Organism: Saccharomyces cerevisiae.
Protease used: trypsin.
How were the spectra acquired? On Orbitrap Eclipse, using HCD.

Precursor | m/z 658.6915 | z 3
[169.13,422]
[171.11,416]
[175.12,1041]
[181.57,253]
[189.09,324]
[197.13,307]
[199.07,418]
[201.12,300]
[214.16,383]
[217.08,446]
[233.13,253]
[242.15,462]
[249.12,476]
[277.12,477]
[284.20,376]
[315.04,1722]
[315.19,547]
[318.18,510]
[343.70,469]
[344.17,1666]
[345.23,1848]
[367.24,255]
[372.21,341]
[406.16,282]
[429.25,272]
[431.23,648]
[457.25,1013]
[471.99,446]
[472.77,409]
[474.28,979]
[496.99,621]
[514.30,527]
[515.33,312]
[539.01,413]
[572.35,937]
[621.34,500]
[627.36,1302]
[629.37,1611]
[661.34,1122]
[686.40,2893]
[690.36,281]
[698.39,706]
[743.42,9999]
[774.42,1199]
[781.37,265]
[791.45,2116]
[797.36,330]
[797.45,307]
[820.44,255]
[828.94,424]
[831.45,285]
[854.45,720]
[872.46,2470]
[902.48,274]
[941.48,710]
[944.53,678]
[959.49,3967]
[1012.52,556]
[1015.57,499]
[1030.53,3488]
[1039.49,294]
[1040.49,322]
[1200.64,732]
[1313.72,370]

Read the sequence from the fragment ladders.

The precursor has m/z 658.6915 and charge 3+, which gives a neutral mass of 1973.053 Da.

y ladder from the C-terminus, baseline water + proton = 19.018:
y1 175.12: +156.10 = R
y3 345.23: +170.11 = a gap, perhaps A + V, or G + L/I
y(n) 515.33: +170.10 = a gap, perhaps A + V, or G + L/I
y(n) 572.35: +57.02 = G
y(n) 629.37: +57.02 = G
y(n) 686.40: +57.03 = G
y(n) 743.42: +57.02 = G
y(n) 872.46: +129.04 = E
y(n) 959.49: +87.03 = S
y(n) 1030.53: +71.04 = A
y(n) 1200.64: +170.11 = a gap, perhaps A + V, or G + L/I
y(n) 1313.72: +113.08 = L/I
How far from the last y ion to MH+? 660.34 = a gap of unknown composition

Here is the b series, read from the N-terminus and starting from a proton (1.007):
b2 171.11: +170.10 = a gap, perhaps A + V, or G + L/I
b3 318.18: +147.07 = F
b5 514.30: +196.12 = a gap, perhaps P + V
b6 661.34: +147.04 = M(+15.99)
b7 774.42: +113.08 = L/I
b(n) 944.53: +170.11 = a gap, perhaps A + V, or G + L/I
b(n) 1015.57: +71.04 = A

Together the steps give [gap 170.10]F[gap 196.12]M[+15.9949]L[gap 170.11]ASEGGGG[gap 170.10][gap 170.11]R, with each open stretch written as its mass. Any L could be I.

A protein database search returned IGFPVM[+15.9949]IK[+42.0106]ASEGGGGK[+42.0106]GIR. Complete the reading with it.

- IG: calculated 170.106, observed 170.10
- PV: calculated 196.121, observed 196.12
- K[+42.0106]: calculated 170.106, observed 170.11
- K[+42.0106]: calculated 170.106, observed 170.10
- GI: calculated 170.106, observed 170.11
Its calculated mass is 1973.040 Da, and the precursor gives 1973.053.

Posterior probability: 90%
Fragment matches:
169.13	internal PV-CO
171.11	b2
175.12	y1
189.09	internal SE-CO
197.13	internal PV
199.07	internal SE-H2O
214.16	internal K[+42.0106]A-CO
217.08	internal SE
242.15	internal K[+42.0106]A
284.20	internal IK[+42.0106]
315.19	y6^2
318.18	b3
343.70	y7^2
344.17	internal PVM[+15.9949]
345.23	y3
372.21	y8^2
431.23	internal M[+15.9949]IK[+42.0106]
457.25	internal PVM[+15.9949]I
472.77	b8^2
514.30	b5
515.33	y4
572.35	y5
627.36	internal PVM[+15.9949]IK[+42.0106]
629.37	y6
661.34	b6
686.40	y7
698.39	internal PVM[+15.9949]IK[+42.0106]A
743.42	y8
774.42	b7
828.94	y16^2
854.45	y9-H2O
872.46	y9
902.48	y17^2
941.48	y10-H2O
944.53	b8
959.49	y10
1012.52	y11-H2O
1015.57	b9
1030.53	y11
1200.64	y12
1313.72	y13